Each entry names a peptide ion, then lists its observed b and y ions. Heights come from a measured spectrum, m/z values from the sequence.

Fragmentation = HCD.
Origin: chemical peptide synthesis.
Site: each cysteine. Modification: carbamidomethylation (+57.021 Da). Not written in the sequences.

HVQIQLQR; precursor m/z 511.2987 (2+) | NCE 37
175.119; 28% <y1>
237.135; 71% <b2>
239.642; 1% <b4++>
272.664; 1% <y4++>
303.178; 6% <y2>
303.672; 1% <b5++>
365.193; 8% <b3>
416.262; 8% <y3>
478.277; 4% <b4>
544.320; 14% <y4>
606.336; 4% <b5>
657.404; 25% <y5>
719.420; 1% <b6>
785.463; 100% <y6>
847.478; 1% <b7>
884.531; 49% <y7>

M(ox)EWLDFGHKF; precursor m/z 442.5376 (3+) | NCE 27
166.086; 100% <y1>
244.634; 13% <y4++>
277.085; 13% <b2>
294.181; 18% <y2>
318.169; 70% <y5++>
375.682; 12% <y6++>
431.240; 13% <y3>
432.224; 32% <y7++>
463.165; 16% <b3>
488.262; 36% <y4>
525.264; 18% <y8++>
635.330; 27% <y5>
691.276; 9% <b5>
750.357; 26% <y6>
863.441; 12% <y7>

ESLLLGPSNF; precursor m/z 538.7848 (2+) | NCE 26
166.086; 36% <y1>
280.129; 11% <y2>
330.166; 33% <b3>
367.161; 9% <y3>
443.250; 30% <b4>
464.214; 16% <y4>
521.235; 100% <y5>
556.334; 17% <b5>
613.356; 10% <b6>
634.320; 36% <y6>

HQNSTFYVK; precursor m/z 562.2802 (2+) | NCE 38
147.113; 100% <y1>
246.181; 26% <y2>
266.125; 32% <b2>
409.245; 16% <y3>
568.247; 17% <b5>
715.316; 45% <b6>
878.379; 21% <b7>

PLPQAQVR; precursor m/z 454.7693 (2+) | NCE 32
175.119; 14% <y1>
211.144; 23% <b2>
274.187; 2% <y2>
349.701; 90% <y6++>
402.246; 2% <y3>
406.243; 5% <y7++>
473.283; 19% <y4>
601.342; 16% <y5>
698.394; 100% <y6>
811.478; 4% <y7>

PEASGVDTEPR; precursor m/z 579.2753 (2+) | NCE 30
175.119; 3% <y1>
227.103; 90% <b2>
272.172; 51% <y2>
298.140; 42% <b3>
385.172; 12% <b4>
401.214; 4% <y3>
430.709; 1% <y8++>
442.193; 5% <b5>
466.228; 2% <y9++>
502.262; 27% <y4>
530.749; 1% <y10++>
541.262; 7% <b6>
617.289; 30% <y5>
656.289; 8% <b7>
716.357; 10% <y6>
757.336; 1% <b8>
773.379; 33% <y7>
860.411; 54% <y8>
886.379; 6% <b9>
931.448; 100% <y9>
1060.491; 34% <y10>

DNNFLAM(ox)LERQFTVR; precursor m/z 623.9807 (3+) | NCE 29
175.119; 7% <y1>
230.077; 38% <b2>
344.120; 20% <b3>
403.735; 3% <y6++>
468.257; 6% <y7++>
491.188; 7% <b4>
524.799; 6% <y8++>
598.316; 21% <y9++>
633.835; 98% <y10++>
690.377; 100% <y11++>
763.911; 55% <y12++>
820.932; 44% <y13++>

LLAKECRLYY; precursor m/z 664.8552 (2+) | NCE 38
182.081; 39% <y1>
227.175; 39% <b2>
345.145; 4% <y2>
436.245; 6% <b7++>
516.253; 16% <y7++>
551.771; 12% <y8++>
608.313; 4% <y9++>
774.360; 51% <y5>
903.403; 87% <y6>
1031.498; 44% <y7>
1102.535; 100% <y8>
1215.619; 13% <y9>

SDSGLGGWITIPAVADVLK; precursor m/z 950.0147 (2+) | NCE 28
147.113; 11% <y1>
260.197; 4% <y2>
347.120; 10% <b4>
460.204; 9% <b5>
474.292; 4% <y4>
545.329; 11% <y5>
574.247; 9% <b7>
760.326; 11% <b8>
812.488; 100% <y8>
873.410; 12% <b9>
925.572; 18% <y9>
1026.619; 64% <y10>
1139.703; 48% <y11>
1325.783; 10% <y12>
1354.700; 4% <b14>
1382.804; 12% <y13>
1439.826; 26% <y14>

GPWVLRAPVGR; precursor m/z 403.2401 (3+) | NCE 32
155.081; 11% <b2>
175.119; 6% <y1>
214.634; 1% <y4++>
232.140; 1% <y2>
328.204; 2% <y6++>
331.209; 1% <y3>
341.161; 3% <b3>
384.746; 19% <y7++>
428.262; 8% <y4>
434.280; 52% <y8++>
440.229; 1% <b4>
499.299; 10% <y5>
527.319; 100% <y9++>
575.846; 2% <y10++>
655.400; 1% <y6>

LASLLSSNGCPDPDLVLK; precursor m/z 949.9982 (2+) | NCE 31
147.113; 14% <y1>
185.128; 21% <b2>
260.197; 24% <y2>
272.160; 52% <b3>
359.265; 13% <y3>
385.245; 39% <b4>
472.349; 16% <y4>
498.329; 8% <b5>
585.361; 3% <b6>
587.376; 2% <y5>
684.429; 100% <y6>
799.456; 2% <y7>
843.457; 5% <b9>
896.509; 52% <y8>
1003.488; 3% <b10>
1056.539; 11% <y9>
1113.561; 20% <y10>
1227.604; 14% <y11>
1314.636; 22% <y12>
1401.668; 44% <y13>
1514.752; 12% <y14>

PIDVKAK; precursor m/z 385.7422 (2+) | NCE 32
147.113; 34% <y1>
211.144; 21% <b2>
218.150; 41% <y2>
312.689; 6% <b6++>
326.171; 44% <b3>
346.245; 43% <y3>
445.313; 44% <y4>
560.340; 100% <y5>
673.424; 64% <y6>

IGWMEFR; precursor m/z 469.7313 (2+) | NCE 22
171.113; 22% <b2>
175.119; 2% <y1>
322.187; 10% <y2>
357.192; 16% <b3>
384.679; 52% <y5++>
413.189; 3% <y6++>
451.230; 23% <y3>
488.233; 3% <b4>
582.270; 49% <y4>
617.275; 2% <b5>
768.350; 46% <y5>
825.371; 100% <y6>

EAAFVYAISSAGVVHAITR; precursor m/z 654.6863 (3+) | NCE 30
175.119; 10% <y1>
201.087; 28% <b2>
272.124; 42% <b3>
276.167; 11% <y2>
389.251; 7% <y3>
419.193; 22% <b4>
426.756; 4% <y8++>
460.288; 21% <y4>
462.275; 6% <y9++>
505.791; 21% <y10++>
518.261; 6% <b5>
549.307; 64% <y11++>
597.347; 43% <y5>
605.849; 61% <y12++>
641.367; 57% <y13++>
696.415; 39% <y6>
722.899; 100% <y14++>
772.433; 25% <y15++>
795.484; 5% <y7>
845.967; 10% <y16++>
852.505; 67% <y8>
881.486; 9% <y17++>
923.542; 30% <y9>
1010.574; 37% <y10>
1097.606; 86% <y11>
1210.690; 14% <y12>
1281.727; 5% <y13>